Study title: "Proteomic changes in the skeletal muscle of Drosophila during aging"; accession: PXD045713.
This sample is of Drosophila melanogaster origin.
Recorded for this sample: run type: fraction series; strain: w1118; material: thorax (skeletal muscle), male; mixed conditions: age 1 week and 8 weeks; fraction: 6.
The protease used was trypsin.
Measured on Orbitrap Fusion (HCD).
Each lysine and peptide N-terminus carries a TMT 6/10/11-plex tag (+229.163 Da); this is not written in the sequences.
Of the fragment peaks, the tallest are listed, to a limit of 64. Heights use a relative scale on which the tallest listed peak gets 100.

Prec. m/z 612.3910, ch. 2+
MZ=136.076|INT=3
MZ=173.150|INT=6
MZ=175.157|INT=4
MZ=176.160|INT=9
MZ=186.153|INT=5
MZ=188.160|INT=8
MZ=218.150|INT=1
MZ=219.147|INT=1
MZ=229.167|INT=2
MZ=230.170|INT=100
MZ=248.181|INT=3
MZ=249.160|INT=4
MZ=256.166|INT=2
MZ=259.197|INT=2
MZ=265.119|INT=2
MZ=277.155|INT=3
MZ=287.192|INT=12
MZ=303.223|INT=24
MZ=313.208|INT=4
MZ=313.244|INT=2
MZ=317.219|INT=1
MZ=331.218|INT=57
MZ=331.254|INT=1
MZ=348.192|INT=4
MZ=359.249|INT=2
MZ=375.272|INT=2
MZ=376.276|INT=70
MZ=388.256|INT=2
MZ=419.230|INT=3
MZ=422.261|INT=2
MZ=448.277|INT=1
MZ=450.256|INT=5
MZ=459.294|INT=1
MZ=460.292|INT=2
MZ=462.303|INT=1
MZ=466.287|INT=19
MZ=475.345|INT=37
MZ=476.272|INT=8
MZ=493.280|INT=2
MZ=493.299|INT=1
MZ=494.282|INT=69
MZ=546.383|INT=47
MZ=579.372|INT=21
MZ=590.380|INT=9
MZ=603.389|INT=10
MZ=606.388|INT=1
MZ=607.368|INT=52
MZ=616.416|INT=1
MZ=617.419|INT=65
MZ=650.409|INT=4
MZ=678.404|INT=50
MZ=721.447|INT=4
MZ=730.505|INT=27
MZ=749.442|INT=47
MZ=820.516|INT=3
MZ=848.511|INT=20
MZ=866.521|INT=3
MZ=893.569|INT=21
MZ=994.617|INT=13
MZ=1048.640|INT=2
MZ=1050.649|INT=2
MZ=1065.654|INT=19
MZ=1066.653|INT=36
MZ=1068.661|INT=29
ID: TYIAAVK
Assignment confidence: 99%
PTMs: only the fixed ones
Molecular formula: C52[13C]8H100N10[15N]2O14
Monoisotopic mass: 1222.7691 Da
Intensity explained: 79%
Cleavages seen: 6 of 6
Protein: Spectrin alpha chain (alpha-Spec, P13395)
Position in protein: 1610-1616
Species: Drosophila melanogaster
Observed mass: 1222.767 Da
Stretches of unproven order: none
Assigned peaks:
- 136.076: immonium Y
- 230.170: whole tag
- 249.160: internal YI-CO
- 256.166: internal IAA
- 277.155: internal YI
- 303.223: a1
- 331.218: b1
- 348.192: internal YIA
- 359.249: y1-NH3
- 376.276: y1
- 419.230: internal YIAA
- 466.287: a2
- 475.345: y2
- 476.272: b2-H2O
- 494.282: b2
- 546.383: y3
- 579.372: a3
- 603.389: p-H2O++
- 607.368: b3
- 617.419: y4
- 650.409: a4
- 678.404: b4
- 721.447: a5
- 730.505: y5
- 749.442: b5
- 820.516: a6
- 848.511: b6
- 893.569: y6